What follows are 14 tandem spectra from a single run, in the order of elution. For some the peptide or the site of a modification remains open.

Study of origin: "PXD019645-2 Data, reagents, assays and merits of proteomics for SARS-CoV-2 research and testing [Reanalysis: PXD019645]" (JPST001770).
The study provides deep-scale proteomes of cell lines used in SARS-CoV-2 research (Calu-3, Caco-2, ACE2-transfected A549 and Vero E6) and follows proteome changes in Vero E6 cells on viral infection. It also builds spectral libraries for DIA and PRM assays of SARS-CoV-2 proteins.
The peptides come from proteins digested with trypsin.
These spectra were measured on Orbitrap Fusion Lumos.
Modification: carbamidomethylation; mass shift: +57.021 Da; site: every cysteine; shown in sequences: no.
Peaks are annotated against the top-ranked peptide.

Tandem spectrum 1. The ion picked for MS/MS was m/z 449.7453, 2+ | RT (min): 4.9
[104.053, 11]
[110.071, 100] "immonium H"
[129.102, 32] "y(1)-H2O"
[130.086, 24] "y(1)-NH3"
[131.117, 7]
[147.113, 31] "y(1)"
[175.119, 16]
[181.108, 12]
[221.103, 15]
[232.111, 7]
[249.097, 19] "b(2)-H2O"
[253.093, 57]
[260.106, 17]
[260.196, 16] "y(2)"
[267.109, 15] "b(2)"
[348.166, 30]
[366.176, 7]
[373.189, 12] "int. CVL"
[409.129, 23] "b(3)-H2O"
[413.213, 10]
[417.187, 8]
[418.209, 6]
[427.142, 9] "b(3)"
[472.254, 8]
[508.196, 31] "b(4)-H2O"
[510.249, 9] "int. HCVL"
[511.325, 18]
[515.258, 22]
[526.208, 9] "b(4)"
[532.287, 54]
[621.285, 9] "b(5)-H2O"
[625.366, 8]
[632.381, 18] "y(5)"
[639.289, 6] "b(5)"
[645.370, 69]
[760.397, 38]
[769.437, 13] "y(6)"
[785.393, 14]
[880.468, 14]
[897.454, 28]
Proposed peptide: EHCVLLK
Estimated confidence: very strong
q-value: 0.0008

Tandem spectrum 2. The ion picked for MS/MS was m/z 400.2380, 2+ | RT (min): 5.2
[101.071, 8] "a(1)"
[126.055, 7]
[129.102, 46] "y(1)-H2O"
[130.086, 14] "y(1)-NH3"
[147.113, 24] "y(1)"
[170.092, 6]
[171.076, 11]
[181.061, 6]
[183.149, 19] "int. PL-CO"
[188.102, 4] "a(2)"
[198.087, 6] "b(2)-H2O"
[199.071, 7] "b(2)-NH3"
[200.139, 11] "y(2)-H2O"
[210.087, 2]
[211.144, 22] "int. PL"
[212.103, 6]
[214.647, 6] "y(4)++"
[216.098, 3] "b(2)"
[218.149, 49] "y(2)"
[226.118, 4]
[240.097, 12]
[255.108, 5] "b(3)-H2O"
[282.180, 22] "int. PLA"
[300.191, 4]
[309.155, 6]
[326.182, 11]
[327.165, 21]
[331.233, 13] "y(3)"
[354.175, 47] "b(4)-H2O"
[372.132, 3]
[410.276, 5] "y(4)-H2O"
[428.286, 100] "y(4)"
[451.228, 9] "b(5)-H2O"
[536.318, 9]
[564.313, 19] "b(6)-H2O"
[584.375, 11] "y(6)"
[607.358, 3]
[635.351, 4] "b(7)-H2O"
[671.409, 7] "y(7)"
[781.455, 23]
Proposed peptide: QSGVPLAK
Estimated confidence: very strong
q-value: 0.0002

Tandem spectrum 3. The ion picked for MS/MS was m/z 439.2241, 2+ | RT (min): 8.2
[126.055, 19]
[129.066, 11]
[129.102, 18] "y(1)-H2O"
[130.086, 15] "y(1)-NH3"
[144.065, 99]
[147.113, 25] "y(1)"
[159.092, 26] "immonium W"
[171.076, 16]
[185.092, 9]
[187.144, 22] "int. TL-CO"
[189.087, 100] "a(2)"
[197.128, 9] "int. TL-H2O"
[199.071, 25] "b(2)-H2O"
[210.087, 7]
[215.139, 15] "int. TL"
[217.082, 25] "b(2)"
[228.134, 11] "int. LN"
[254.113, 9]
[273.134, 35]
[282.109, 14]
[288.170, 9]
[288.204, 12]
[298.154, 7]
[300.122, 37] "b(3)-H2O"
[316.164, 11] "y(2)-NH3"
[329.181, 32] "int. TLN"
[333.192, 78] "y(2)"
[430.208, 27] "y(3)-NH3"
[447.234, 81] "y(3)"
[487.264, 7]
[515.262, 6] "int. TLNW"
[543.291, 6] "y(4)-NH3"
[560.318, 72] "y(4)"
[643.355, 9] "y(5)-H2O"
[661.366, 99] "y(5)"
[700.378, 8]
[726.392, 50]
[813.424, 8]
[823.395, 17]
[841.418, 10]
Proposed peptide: DTTLNWK
Estimated confidence: very strong
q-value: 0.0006

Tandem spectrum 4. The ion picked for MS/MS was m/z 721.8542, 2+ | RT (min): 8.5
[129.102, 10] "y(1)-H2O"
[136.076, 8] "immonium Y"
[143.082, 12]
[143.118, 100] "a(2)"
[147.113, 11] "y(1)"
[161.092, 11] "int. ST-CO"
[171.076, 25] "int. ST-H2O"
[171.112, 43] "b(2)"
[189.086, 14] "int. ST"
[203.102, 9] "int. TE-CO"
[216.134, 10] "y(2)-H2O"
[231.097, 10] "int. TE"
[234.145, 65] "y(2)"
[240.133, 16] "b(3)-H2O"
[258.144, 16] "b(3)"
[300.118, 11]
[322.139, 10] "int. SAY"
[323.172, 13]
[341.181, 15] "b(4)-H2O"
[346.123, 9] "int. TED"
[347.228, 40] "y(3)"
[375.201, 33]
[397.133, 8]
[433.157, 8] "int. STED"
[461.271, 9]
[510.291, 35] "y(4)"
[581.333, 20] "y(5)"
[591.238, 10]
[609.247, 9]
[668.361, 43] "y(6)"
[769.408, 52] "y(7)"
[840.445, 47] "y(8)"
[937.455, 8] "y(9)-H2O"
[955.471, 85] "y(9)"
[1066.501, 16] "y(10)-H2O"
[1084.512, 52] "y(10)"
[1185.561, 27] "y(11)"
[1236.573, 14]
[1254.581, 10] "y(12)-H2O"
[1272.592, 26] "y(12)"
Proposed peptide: GLSTEDATSAYISK
Estimated confidence: very strong
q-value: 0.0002

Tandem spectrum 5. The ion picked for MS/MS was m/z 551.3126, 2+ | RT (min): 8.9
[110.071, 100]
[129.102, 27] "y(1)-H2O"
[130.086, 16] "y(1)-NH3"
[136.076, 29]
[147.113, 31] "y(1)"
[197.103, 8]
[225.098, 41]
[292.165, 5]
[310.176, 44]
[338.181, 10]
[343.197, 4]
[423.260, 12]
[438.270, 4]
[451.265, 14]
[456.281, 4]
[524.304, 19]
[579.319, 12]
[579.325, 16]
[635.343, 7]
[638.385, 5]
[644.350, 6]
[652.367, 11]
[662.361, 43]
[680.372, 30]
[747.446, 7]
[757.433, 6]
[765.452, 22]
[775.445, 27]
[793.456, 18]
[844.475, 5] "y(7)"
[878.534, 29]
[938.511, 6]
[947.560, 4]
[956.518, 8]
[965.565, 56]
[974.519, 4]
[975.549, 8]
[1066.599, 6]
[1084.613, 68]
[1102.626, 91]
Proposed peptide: KEDLLDQLK
Estimated confidence: moderate
Lower-ranked matches: HSLKDILM[Oxidation]K isolated at M+1 (very weak)
The fragments do not clearly separate these candidates.

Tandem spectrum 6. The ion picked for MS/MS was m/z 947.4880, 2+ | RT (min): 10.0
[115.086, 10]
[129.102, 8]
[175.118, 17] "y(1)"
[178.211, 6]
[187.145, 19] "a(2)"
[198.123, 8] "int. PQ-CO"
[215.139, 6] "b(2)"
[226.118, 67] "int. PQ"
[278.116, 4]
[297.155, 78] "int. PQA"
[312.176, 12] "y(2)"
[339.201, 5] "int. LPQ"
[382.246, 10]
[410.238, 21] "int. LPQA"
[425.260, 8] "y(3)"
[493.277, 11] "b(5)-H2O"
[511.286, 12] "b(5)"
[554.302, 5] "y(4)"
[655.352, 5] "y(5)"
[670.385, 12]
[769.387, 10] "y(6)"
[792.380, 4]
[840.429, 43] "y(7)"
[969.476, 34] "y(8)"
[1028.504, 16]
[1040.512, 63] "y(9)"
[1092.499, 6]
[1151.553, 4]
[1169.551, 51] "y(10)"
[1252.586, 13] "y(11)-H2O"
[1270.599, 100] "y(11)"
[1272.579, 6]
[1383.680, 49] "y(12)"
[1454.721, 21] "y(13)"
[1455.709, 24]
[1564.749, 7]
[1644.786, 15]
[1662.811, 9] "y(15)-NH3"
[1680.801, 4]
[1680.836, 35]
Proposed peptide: TLPQALTEAEANTEIHR
Estimated confidence: very strong
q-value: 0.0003

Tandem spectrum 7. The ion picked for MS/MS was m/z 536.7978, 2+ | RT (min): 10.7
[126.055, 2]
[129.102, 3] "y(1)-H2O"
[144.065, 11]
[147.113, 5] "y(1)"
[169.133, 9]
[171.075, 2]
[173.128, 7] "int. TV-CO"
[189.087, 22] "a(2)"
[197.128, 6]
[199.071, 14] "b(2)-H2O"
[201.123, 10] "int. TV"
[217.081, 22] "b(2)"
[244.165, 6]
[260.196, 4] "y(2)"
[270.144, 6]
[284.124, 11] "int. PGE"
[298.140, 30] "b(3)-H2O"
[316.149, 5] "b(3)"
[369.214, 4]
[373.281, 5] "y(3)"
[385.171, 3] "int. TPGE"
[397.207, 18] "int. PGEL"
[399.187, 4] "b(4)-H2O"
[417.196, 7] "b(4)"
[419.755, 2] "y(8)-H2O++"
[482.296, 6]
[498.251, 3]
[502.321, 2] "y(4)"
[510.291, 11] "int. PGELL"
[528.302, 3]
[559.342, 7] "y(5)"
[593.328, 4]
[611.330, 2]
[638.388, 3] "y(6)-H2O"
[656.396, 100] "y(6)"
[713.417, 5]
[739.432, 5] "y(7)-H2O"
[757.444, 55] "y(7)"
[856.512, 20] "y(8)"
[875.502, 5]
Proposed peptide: DTVTPGELLK
Estimated confidence: very strong
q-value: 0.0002

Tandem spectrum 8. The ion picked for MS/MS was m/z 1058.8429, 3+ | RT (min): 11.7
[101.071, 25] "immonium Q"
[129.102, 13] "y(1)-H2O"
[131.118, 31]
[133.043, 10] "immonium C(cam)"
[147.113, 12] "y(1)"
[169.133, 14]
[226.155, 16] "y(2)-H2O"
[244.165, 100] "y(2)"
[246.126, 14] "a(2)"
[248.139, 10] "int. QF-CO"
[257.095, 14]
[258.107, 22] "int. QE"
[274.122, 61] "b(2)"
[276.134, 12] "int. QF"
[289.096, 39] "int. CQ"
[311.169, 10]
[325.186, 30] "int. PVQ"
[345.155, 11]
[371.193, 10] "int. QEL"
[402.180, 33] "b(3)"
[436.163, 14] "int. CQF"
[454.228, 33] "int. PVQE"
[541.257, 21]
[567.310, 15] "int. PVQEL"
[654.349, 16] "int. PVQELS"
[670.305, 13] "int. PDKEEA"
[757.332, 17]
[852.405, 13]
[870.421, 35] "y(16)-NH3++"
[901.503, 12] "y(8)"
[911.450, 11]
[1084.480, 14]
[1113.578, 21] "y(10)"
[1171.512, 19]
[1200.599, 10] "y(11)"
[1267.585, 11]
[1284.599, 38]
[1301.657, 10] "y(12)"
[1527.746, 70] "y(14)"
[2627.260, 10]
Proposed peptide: LCQFSPVQELSEQTPETSPDKEEASIPK
Estimated confidence: strong
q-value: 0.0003

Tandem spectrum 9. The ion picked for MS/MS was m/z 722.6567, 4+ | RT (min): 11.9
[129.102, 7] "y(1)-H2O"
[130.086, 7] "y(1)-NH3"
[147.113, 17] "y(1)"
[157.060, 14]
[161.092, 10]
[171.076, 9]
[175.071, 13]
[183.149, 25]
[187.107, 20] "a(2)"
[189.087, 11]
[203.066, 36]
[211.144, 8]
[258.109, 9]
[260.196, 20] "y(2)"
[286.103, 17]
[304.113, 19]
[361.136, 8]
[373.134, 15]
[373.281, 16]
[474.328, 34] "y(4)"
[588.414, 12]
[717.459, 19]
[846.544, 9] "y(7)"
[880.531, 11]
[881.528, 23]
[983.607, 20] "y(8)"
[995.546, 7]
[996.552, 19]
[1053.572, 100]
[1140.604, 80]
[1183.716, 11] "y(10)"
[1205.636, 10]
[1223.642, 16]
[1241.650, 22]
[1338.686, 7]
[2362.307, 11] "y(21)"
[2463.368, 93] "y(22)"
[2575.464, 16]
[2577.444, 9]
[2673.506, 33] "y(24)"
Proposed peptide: DVPITSVRPTPQNDAITVHFKPITLK
Estimated confidence: strong
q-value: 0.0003

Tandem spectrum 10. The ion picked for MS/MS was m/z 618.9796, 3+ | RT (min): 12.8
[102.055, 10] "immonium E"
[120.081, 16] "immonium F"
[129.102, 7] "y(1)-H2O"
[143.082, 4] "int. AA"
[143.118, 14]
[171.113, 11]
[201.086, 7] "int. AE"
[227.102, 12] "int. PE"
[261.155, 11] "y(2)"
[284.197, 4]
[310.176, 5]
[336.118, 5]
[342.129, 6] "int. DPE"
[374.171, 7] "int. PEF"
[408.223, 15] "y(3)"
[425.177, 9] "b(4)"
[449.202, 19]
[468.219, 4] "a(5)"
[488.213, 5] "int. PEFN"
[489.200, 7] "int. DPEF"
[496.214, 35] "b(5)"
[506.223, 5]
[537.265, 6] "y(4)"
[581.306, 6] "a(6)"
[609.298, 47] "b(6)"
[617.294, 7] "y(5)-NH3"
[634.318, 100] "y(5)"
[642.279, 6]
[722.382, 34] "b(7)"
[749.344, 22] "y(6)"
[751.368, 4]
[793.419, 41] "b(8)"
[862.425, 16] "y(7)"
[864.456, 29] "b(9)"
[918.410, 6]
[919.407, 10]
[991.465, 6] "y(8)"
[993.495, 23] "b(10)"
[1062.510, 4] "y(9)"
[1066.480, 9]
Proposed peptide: DTAHAIIAAELDPEFNK
Estimated confidence: very strong
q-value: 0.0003

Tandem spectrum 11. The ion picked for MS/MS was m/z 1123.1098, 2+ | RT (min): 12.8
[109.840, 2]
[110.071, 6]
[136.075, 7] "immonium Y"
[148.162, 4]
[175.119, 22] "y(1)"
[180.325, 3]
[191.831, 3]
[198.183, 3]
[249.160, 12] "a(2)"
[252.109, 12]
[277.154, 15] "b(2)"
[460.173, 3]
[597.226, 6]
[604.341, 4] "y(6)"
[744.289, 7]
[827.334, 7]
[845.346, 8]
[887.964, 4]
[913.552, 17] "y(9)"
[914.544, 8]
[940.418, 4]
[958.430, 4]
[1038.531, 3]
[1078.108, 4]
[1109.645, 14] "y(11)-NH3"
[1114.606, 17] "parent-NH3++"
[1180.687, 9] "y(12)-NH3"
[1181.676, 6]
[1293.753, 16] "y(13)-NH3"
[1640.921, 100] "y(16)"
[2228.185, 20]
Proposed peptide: YLVNDACVLAGRPLVSASALR
Estimated confidence: strong
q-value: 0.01

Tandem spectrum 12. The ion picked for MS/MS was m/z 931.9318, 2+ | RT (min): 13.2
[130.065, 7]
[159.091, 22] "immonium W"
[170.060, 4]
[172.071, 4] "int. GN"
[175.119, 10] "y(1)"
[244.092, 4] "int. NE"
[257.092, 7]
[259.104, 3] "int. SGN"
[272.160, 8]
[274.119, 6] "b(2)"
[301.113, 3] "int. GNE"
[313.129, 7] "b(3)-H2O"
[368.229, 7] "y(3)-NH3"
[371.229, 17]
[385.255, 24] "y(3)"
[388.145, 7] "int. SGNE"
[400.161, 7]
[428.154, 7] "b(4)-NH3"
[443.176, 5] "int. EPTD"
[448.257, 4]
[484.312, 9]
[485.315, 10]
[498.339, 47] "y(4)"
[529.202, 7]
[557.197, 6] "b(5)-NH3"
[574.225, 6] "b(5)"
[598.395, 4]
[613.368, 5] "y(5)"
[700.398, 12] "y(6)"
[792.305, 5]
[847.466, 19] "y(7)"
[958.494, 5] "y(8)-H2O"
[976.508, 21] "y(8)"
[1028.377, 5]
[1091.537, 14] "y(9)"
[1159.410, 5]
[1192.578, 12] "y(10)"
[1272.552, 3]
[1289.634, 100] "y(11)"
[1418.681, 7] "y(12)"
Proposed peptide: WSGNEPTDEFSDLPLR
Estimated confidence: very strong
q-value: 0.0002

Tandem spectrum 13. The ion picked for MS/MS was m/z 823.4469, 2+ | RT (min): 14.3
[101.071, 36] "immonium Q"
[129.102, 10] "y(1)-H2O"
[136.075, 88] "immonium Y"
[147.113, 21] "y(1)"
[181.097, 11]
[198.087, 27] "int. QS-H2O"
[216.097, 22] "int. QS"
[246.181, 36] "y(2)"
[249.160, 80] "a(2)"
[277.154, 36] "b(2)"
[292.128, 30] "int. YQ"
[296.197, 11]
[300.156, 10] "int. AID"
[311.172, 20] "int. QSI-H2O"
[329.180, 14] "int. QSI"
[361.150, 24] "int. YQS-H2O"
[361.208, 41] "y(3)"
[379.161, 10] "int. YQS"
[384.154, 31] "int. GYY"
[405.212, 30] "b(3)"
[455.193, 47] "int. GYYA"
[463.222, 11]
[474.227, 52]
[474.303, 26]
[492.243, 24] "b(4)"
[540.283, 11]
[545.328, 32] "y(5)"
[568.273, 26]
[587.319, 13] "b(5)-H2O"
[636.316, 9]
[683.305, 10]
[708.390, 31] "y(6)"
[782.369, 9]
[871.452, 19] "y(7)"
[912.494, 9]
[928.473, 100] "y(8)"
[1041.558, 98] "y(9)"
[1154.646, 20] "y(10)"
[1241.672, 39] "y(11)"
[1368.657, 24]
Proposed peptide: LYQSIIGYYAIDVK
Estimated confidence: very strong
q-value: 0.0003

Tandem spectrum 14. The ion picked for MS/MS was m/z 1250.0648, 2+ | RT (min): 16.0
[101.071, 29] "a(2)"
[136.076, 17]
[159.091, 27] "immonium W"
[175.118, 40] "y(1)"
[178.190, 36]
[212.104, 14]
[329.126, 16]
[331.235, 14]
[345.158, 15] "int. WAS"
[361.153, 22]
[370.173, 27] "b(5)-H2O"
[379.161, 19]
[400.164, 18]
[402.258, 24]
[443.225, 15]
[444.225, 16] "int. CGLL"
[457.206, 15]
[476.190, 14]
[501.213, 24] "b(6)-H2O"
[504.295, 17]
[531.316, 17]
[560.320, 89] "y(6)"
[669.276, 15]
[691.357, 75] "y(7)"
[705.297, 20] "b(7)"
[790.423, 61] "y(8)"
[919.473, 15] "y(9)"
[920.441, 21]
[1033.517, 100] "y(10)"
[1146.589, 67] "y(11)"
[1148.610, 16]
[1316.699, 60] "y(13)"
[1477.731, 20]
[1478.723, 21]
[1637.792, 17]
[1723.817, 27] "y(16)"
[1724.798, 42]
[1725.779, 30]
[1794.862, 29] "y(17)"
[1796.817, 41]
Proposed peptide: AGATSMWASCCGLLNEVMGTGAVR
Estimated confidence: strong
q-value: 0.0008